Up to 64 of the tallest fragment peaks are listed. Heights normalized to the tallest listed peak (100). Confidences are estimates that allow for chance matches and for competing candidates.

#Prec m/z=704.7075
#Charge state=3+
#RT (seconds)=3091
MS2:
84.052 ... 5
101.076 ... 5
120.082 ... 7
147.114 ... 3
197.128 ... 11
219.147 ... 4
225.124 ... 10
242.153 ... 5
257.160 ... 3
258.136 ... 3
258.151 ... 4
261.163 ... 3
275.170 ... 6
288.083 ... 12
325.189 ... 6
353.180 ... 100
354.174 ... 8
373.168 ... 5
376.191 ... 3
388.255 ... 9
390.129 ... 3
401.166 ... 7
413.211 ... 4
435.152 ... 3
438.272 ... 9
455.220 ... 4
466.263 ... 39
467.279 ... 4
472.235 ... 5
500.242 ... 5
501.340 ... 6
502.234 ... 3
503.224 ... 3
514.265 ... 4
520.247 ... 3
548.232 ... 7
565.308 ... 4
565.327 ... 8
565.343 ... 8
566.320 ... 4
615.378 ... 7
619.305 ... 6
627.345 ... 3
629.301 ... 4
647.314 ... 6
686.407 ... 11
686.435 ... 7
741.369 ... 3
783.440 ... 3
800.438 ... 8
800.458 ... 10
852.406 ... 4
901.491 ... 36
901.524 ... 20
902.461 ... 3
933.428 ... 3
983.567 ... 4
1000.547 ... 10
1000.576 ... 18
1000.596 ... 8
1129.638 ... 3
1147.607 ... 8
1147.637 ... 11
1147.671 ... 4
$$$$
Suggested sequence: (pyro)-QIQLVGDDLFVTNANILQK (confidence 0.50); or (pyro)-QIQLVGDDLFVTNANLLQK (confidence 0.50)
Identified fragments, taking the likeliest candidate: imm F (120.082), y(1) (147.114), a(2) (197.128), b(2) (225.124), y(2)-H2O (257.160), y(2) (275.170), int GDD (288.083), a(3) (325.189), b(3) (353.180), y(3) (388.255), int GDDL (401.166), int NANI (413.211), a(4) (438.272), b(4) (466.263), y(4) (501.340), b(5) (565.327), y(5) (615.378), y(6) (686.407), y(7)-NH3 (783.440), y(7) (800.458), b(8) (852.406), y(8) (901.524), y(9)-NH3 (983.567), y(9) (1000.576), y(10)-H2O (1129.638), y(10) (1147.637)

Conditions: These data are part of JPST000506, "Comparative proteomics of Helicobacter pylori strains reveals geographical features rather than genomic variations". Proteins were cut into peptides with trypsin.